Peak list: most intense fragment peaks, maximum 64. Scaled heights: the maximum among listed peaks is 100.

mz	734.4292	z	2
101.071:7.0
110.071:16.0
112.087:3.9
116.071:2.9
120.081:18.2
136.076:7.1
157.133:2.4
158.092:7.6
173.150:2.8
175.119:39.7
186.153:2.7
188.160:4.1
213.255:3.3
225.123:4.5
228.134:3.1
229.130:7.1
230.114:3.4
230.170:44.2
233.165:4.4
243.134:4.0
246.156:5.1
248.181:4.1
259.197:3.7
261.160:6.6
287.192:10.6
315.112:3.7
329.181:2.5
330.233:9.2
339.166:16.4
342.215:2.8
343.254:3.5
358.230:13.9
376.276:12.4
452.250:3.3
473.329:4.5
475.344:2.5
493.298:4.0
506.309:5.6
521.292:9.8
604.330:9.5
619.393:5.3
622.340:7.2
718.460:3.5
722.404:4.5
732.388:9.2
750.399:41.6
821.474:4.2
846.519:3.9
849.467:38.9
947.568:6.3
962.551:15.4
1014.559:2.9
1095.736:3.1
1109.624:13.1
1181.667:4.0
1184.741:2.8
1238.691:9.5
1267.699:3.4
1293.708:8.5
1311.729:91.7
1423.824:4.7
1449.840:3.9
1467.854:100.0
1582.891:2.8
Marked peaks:
y1: 175.119
y2: 246.156
y4: 506.309
y5: 619.393
y6: 718.460
y7: 846.519
y8: 947.568
y10: 1181.667
b1: 287.192
b2: 358.230
b3: 521.292
b4: 622.340
b5: 750.399
b6: 849.467
b7: 962.551
b8: 1109.624
y1-NH3: 158.092
y2-NH3: 229.130
y3-NH3: 342.215
b4-H2O: 604.330
b5-H2O: 732.388
a1: 259.197
a2: 330.233
a3: 493.298
a5: 722.404
a6: 821.474
parent: 1467.854
QV internal: 228.134
TQ internal: 230.114
IF-CO internal: 233.165
IF internal: 261.160
TQV internal: 329.181
immonium Q: 101.071
immonium R-NH3: 112.087
immonium F: 120.081
immonium Y: 136.076
tag ion: 230.170
Proposed sequence: (+229.16)-GAYTQVIFLAR - very strong
Mods: a TMT 6/10/11-plex tag on the N-terminus
Elemental formula: C66[13C]4H111N16[15N]O17
Cleavages seen: 10 of 10
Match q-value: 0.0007
From protein: Lysosomal alpha-glucosidase (GAA, P10253)
Species: Homo sapiens
Measured neutral mass: 1466.844 Da

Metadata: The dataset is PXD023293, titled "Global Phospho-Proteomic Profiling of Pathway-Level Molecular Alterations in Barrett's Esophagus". Sample from Homo sapiens. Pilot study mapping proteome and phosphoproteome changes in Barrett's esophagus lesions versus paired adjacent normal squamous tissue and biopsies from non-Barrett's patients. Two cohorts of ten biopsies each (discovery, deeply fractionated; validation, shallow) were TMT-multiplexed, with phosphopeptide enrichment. Experimental condition: material: esophageal biopsy; multiplexed: Barrett's esophagus, paired adjacent normal and non-Barrett's control biopsies. Peptides were produced with trypsin as the protease. The peptides were measured on Q Exactive HF-X. The peak lists were processed by MaxQuant, which moves fragments of known charge to their 1+ m/z.